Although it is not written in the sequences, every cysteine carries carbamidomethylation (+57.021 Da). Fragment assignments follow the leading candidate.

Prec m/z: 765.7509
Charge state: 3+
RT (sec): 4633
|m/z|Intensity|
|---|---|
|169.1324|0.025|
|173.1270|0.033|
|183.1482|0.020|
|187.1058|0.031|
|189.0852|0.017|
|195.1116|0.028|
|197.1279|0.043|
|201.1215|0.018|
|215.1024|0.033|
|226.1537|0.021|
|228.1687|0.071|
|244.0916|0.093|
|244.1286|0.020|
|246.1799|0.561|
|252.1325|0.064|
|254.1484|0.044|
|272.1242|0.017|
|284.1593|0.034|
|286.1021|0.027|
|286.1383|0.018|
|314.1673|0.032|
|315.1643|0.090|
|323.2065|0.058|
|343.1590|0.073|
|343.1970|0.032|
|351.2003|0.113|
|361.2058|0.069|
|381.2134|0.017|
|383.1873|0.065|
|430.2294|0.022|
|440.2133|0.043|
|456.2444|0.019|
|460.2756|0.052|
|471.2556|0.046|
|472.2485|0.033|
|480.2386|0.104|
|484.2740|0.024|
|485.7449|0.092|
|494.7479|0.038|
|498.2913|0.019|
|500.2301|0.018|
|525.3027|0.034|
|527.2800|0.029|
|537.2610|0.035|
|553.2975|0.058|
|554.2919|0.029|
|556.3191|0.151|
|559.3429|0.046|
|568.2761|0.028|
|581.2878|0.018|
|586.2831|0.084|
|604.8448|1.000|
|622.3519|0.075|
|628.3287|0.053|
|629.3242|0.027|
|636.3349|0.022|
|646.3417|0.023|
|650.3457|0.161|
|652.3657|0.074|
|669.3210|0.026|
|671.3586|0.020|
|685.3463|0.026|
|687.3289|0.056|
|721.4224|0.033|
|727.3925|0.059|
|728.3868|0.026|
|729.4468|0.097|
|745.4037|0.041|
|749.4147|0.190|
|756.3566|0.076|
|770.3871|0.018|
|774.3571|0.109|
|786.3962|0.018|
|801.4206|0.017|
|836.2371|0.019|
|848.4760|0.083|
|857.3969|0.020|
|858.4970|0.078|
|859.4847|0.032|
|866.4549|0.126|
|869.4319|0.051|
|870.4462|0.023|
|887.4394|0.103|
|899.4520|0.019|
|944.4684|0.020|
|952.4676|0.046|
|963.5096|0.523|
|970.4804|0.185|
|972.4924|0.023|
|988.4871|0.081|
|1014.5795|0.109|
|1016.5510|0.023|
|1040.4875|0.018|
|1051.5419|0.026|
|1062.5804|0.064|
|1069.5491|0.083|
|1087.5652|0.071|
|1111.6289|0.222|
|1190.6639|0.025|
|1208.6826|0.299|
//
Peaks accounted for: y2 +VK 246.1799, y3 +D 361.2058, y4 +V 460.2756, y5 +V 559.3429, y7 +GI 729.4468, y8 +E 858.4970, y10 +GV 1014.5795, y11 +P 1111.6289, y11++ 556.3191, y12 +P 1208.6826, y12++ 604.8448, b3 +AGD 244.0916, b4 +V 343.1590, b5 +K 471.2556, b6 +D 586.2831, b7 +T 687.3289, b8 +S 774.3571, b9 +L 887.4394, b10 +T 988.4871, b10++ 494.7479, b11 +V 1087.5652, y2-H2O 228.1687, y3-H2O 343.1970, y12-H2O 1190.6639, b6-H2O 568.2761, b7-H2O 669.3210, b8-H2O 756.3566, b9-H2O 869.4319, b10-H2O 970.4804, b10-H2O++ 485.7449, b11-H2O 1069.5491, a4 315.1643, int VP-CO 169.1324, int SL-CO 173.1270, int DV-CO 187.1058, int TS 189.0852, int PP 195.1116, int VP 197.1279, int SL 201.1215, int DV 215.1024, int KD 244.1286, int PPG 252.1325, int PGV 254.1484, int GDV 272.1242, int GVE 286.1383, int VVD 314.1673, int VPPG 351.2003, int PGVE 383.1873, int PGVEG 440.2133, int PPGVEG 537.2610, int PGVEGI 553.2975
Ranking:
1. AGDVKDTSLTVPPGVEGIVVDVK, 99%
Molecular formula: C101H171N25O35 | Matched intensity: 67% | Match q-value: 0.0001

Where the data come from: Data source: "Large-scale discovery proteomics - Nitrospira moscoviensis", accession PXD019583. The sample was sourced from Nitrospira moscoviensis. Sample details: run type: fraction series; strain: M-1; genome: NZ_CP011801.1; material: cells; medium: NOB mineral salts medium with nitrite; setting: membrane bioreactor, steady state; extract: soluble protein fraction, high pH reversed-phase fractionated; fraction: high pH fraction 4. Proteins were cut into peptides with trypsin. Instrument for these spectra: Q Exactive.